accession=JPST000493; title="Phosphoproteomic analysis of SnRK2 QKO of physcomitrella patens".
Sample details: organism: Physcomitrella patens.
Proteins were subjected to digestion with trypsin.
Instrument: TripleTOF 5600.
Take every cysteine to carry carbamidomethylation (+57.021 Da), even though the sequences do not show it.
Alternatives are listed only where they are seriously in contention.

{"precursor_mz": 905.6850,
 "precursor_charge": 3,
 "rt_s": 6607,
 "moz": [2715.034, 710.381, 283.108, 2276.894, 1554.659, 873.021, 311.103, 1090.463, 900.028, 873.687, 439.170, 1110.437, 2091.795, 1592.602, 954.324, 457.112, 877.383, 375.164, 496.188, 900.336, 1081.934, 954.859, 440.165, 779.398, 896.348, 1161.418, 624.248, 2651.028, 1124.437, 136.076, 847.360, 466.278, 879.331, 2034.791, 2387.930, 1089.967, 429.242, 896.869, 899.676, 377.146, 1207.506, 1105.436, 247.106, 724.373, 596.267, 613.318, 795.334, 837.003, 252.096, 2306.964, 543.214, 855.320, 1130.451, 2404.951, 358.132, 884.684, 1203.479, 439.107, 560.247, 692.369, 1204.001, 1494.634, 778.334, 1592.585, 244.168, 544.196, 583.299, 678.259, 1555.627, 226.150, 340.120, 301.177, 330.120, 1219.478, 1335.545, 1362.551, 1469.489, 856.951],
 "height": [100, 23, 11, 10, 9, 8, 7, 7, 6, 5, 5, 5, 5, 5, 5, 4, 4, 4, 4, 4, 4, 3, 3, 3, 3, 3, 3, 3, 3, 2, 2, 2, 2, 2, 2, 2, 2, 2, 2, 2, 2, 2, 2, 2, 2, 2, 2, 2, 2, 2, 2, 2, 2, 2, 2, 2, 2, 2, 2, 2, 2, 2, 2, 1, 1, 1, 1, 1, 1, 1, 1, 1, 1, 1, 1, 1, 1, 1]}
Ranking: {"M(+15.99)YQGAGGDMDGAM(+15.99)DDDAPAPSGGSGAGPK": "toss-up", "M(+15.99)YQGAGGDM(+15.99)DGAMDDDAPAPSGGSGAGPK": "toss-up"}
The doubt is over which residue is modified.
Observed mass: 2714.033 Da
Peak annotations (top candidate): prec = 2715.034, a2 = 283.108, y26 = 2276.894, b2 = 311.103, prec-NH3+++ = 900.028, b3 = 439.170, y25++ = 1110.437, y23 = 2091.795, b3-CH4SO = 375.164, b4 = 496.188, b6 = 624.248, immonium Y = 136.076, y22 = 2034.791, y27-NH3 = 2387.930, y5 = 429.242, prec-H2O+++ = 899.676, b2-CH4SO = 247.106, y26-NH3++ = 1130.451, y27 = 2404.951, b6-CH4SO = 560.247, y2 = 244.168